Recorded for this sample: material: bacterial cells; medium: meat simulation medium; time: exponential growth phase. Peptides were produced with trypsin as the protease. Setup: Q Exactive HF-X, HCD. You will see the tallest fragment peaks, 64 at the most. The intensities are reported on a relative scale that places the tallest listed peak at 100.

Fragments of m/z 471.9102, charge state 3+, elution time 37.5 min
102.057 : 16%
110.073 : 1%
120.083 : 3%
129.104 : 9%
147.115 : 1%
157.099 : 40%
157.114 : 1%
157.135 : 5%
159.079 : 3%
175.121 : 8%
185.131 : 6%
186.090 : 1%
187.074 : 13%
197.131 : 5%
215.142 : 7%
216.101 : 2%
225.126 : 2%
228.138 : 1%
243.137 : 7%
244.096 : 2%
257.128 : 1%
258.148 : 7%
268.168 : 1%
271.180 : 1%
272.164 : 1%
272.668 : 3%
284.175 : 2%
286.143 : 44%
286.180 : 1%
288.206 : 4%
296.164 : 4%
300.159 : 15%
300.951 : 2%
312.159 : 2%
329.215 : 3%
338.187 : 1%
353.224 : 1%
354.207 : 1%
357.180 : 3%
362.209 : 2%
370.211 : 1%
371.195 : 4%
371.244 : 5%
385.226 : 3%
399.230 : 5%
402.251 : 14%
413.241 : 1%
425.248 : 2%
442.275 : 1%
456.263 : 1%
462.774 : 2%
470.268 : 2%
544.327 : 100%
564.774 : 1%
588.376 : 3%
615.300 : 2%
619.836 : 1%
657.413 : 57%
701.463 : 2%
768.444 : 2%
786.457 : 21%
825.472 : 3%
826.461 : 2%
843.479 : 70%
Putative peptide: IATGAFSHVMDHK
How sure: 90%
Could also be: none
Elemental formula: C62H96N18O18S
Theoretical neutral mass: 1412.6871 Da
Precursor mass error: +15.3 ppm
Intensity explained: 6%
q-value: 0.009
Stretches of unproven order: I1-A2, G4-D11
Assigned peaks: [(147.115, "y1"), (284.175, "y2"), (564.774, "y10^2+"), (615.300, "y11^2+"), (185.131, "b2"), (286.180, "b3"), (129.104, "y1-18"), (268.168, "b3-18"), (157.135, "a2"), (110.073, "imm(H)"), (120.083, "imm(F)")]
Likely co-fragmented peptide: VGELAANIR (2+, m/z 471.78): b2 157.099, y1 175.121, b3 286.143, y2 288.206, b4 399.230, y3 402.251, b5 470.268, y5 544.327, y6 657.413, y7 786.457, y8 843.479